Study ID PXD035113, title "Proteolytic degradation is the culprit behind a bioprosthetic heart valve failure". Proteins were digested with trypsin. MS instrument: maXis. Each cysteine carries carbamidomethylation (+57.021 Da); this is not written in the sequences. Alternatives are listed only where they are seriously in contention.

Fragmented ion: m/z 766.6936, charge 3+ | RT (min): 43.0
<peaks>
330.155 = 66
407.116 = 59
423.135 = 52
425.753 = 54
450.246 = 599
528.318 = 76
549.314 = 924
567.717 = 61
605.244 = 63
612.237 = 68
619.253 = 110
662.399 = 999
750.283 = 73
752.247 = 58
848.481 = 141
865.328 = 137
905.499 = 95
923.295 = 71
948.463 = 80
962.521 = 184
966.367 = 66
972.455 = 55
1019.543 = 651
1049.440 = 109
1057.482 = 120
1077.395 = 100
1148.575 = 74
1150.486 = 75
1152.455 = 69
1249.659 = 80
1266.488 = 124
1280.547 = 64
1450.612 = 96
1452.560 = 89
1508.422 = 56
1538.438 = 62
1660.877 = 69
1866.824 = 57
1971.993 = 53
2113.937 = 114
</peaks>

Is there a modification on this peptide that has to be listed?
Modifications to report: none.

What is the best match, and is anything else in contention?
{"ALPVFCDMDTEGGGWLVFQR": "secure"}

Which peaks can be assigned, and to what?
y3 450.246, y4 549.314, y5 662.399, y6 848.481, y7 905.499, y8 962.521, y9 1019.543, y10 1148.575, y18 2113.937, y18²⁺ 1057.482, b5 528.318, b9 1049.440, b10 1150.486, b14 1450.612, int. FCD 423.135, int. PVFCD 619.253